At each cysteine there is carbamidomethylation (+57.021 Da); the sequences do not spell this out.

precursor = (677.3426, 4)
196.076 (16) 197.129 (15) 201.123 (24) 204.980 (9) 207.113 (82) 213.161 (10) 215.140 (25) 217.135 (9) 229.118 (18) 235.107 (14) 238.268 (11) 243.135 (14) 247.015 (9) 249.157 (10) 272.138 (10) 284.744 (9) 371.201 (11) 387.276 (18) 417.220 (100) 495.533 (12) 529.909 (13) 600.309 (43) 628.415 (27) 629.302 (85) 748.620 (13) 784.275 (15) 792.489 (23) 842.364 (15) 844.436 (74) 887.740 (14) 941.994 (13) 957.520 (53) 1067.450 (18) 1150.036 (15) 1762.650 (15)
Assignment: RDVQTPFLVELEVLDGHEPDGGQR [strong]
Modified residues: none | Molecular formula: C117H184N34O40 | Monoisotopic mass: 2705.3409 Da | Backbone bonds with an ion: 8 of 23 | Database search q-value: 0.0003 | Protein match: Acyl-coenzyme A thioesterase 2, mitochondrial (Acot2, Q9QYR9) | Position in protein: 137-160
Assignments: 417.22 (y4); 629.30 (y6); 1067.45 (y10); 272.14 (b2); 371.20 (b3); 600.31 (b5); 844.44 (b7); 957.52 (b8); 201.12 (int(VE-CO)); 213.16 (int(LV)); 215.14 (int(EL-CO)); 229.12 (int(VE)); 243.14 (int(EL))

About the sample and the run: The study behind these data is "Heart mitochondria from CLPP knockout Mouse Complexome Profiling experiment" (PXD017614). Derived from Mus musculus. Sample conditions: material: heart mitochondria; extract: digitonin, BN-PAGE gel slices. Protein cleavage by trypsin. Analysis was carried out on Q Exactive. Fragment m/z values are singly charged equivalents where a charge could be assigned, and as recorded otherwise.